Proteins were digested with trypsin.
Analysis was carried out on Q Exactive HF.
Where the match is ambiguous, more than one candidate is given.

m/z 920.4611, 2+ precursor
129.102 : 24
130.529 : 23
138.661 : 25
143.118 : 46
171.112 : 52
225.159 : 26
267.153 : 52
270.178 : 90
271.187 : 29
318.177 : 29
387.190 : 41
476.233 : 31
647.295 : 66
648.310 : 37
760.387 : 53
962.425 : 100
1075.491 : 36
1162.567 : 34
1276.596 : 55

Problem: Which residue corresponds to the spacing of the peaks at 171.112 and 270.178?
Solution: The gap is 99.066, which matches valine (V), residue mass 99.068.

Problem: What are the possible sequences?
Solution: {"GLVFFNSLSDLGNAEEK": "99%"}

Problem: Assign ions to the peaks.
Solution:
mz,ion
476.233,y4
647.295,y6
760.387,y7
962.425,y9
1162.567,y11
1276.596,y12
171.112,b2
270.178,b3
129.102,y1-H2O
387.190,y3-H2O
143.118,a2

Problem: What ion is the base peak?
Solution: That peak, m/z 962.425, is y9: the last 9 residues (SDLGNAEEK), charge 1+.

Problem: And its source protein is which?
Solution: ATP-dependent RNA helicase, DEAD/DEAH box family (SP_1483, A0A0H2UQQ9), residues 231 to 247.

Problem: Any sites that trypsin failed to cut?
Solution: No.